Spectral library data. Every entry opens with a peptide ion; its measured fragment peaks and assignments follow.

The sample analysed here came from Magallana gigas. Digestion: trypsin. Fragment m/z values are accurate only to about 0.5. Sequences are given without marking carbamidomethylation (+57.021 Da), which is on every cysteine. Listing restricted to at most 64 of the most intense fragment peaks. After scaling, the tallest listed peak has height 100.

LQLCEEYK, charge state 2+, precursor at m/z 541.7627
225.16 / 8 b2-17
242.20 / 32 b2
243.22 / 6
260.32 / 17
310.22 / 5 y2
355.35 / 7 b3
383.35 / 7
384.33 / 5
397.38 / 6
412.83 / 21
431.41 / 5
439.44 / 5
446.24 / 5
455.20 / 6
458.75 / 17
469.33 / 50
472.48 / 8
476.44 / 6
485.33 / 13 y7(2+)
501.34 / 7
502.85 / 13
506.22 / 6
507.13 / 8
508.58 / 18
509.51 / 8
512.49 / 6
515.53 / 6
519.16 / 5
521.68 / 9
522.28 / 6
523.39 / 10
524.39 / 33
525.33 / 10
526.61 / 6
529.63 / 15
530.53 / 26
532.07 / 18
533.03 / 67 parent-18(2+)
533.82 / 42
535.28 / 9
565.26 / 8
567.67 / 7
648.47 / 6
668.53 / 8
684.51 / 5
687.44 / 26
705.21 / 13
705.82 / 13
706.48 / 8
711.34 / 13 y5-17
728.22 / 29 y5
729.27 / 9 y5+i
746.39 / 7
767.36 / 6
773.39 / 7 b6
824.44 / 59
825.40 / 11
841.37 / 100 y6
842.37 / 41 y6+i
843.39 / 10
868.43 / 5
869.45 / 7
937.48 / 80
938.45 / 21
Confidence: 0.99

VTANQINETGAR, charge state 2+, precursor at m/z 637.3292
303.24 / 7 y3
404.30 / 20 y4
497.26 / 11 b5-17
501.67 / 6
514.33 / 11 b5
528.55 / 12
533.29 / 12 y5
535.75 / 6
537.23 / 20 y10(2+)
537.86 / 11
572.40 / 6
576.54 / 12
579.51 / 7
583.30 / 5
584.42 / 9
587.68 / 14
588.45 / 9
592.27 / 7
593.33 / 12
597.57 / 6
601.94 / 19
604.09 / 12
605.28 / 13
606.57 / 9
607.47 / 8
608.39 / 6
609.31 / 8 b6-18
610.30 / 17 b6-17
611.19 / 7 b6-17+i
612.43 / 6
615.06 / 7
615.90 / 6
618.44 / 12
619.51 / 37
620.46 / 35
622.46 / 6
624.54 / 9
625.63 / 11
626.53 / 9
627.62 / 47
628.57 / 100 parent-18(2+)
629.35 / 18
647.31 / 51 y6
648.32 / 13 y6+i
685.33 / 6
692.04 / 6
694.97 / 21
695.69 / 5
706.44 / 6
709.83 / 11
738.32 / 6
742.50 / 12
759.62 / 6
760.40 / 40 y7
761.41 / 14 y7+i
853.42 / 7 b8-17
855.61 / 6
870.43 / 6
888.35 / 13 y8
889.51 / 6 y8+i
1002.44 / 14 y9
1003.45 / 6 y9+i
1073.48 / 12 y10
1074.48 / 5 y10+i
Confidence: 0.99

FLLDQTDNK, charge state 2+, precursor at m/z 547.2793
233.20 / 27 a2
261.24 / 32 y2 or b2
288.30 / 20
289.26 / 5
374.30 / 6 b3
417.36 / 12 y7(2+)
476.19 / 5
477.32 / 10 y4
481.65 / 6
488.63 / 16
489.34 / 11 b4
490.33 / 4 b4+i
504.34 / 13
505.48 / 5
511.47 / 6
513.58 / 4
515.42 / 5
516.68 / 5
519.30 / 6
520.58 / 6
526.10 / 7
528.31 / 21
529.34 / 23
530.27 / 7
531.38 / 12
532.41 / 5
533.38 / 6
534.65 / 7
535.50 / 9
537.44 / 65
538.48 / 41
539.38 / 17
540.36 / 17
566.35 / 4
576.28 / 7
589.27 / 5
605.26 / 12 y5
617.36 / 6 b5
623.42 / 5
646.39 / 5
651.19 / 5
652.43 / 9
653.53 / 4
665.47 / 5
690.45 / 4 a6
698.57 / 13
699.51 / 5
702.55 / 4
706.13 / 5
712.52 / 4
713.56 / 8
720.26 / 34 y6
721.37 / 8 y6+i
732.53 / 5
764.31 / 5
781.23 / 6
800.46 / 5
833.41 / 100 y7
834.39 / 22 y7+i
846.36 / 7
863.49 / 6
879.46 / 8
908.40 / 6
966.45 / 7
Confidence: 0.99